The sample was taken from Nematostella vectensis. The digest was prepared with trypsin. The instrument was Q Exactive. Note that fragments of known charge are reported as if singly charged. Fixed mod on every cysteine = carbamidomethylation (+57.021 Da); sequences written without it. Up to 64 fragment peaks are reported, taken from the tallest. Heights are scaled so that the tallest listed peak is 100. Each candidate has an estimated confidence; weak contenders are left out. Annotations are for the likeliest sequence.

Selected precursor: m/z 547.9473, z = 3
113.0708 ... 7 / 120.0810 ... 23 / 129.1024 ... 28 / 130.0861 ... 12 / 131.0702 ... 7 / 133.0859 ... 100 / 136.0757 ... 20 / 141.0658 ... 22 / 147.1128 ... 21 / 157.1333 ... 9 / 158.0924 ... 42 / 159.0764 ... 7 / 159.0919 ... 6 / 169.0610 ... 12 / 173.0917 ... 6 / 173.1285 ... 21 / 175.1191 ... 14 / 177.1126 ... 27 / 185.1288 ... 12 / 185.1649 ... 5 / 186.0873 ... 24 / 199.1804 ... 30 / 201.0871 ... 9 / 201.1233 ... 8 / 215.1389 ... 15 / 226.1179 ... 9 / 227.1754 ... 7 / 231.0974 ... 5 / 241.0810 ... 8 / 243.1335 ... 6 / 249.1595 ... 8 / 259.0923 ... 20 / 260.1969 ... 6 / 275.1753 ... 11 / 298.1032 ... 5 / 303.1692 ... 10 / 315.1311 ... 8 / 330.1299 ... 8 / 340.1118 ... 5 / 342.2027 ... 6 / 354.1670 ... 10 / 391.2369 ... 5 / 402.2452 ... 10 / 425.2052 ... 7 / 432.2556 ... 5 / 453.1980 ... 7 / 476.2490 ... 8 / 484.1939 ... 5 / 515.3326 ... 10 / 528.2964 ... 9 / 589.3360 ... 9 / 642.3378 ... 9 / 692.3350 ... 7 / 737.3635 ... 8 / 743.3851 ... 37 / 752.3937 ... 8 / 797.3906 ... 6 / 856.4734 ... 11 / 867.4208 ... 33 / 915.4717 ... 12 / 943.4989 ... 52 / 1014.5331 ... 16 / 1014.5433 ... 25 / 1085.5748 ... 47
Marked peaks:
147.11 y1
260.20 y2
391.24 y3
528.30 y4
642.34 y5
743.39 y6
856.47 y7
943.50 y8
1014.54 y9
1085.57 y10
186.09 b2
315.13 b3
129.10 y1-H2O
130.09 y1-NH3
169.06 b2-NH3
298.10 b3-NH3
158.09 a2
330.13 internal-AEE
484.19 internal-TNHM
Proposed peptides:
* NAEEIAASITNHMLK (99%)
Chemical formula: C69H116N20O24S | Explained intensity: 38% | Cleavages seen: 12 of 14 | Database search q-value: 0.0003 | Source protein: Uncharacterized protein (NEMVEDRAFT_v1g79458, A7REY8) | Position in protein: 192-206 | Protein's organism: Nematostella vectensis | Measured neutral mass: 1640.820 Da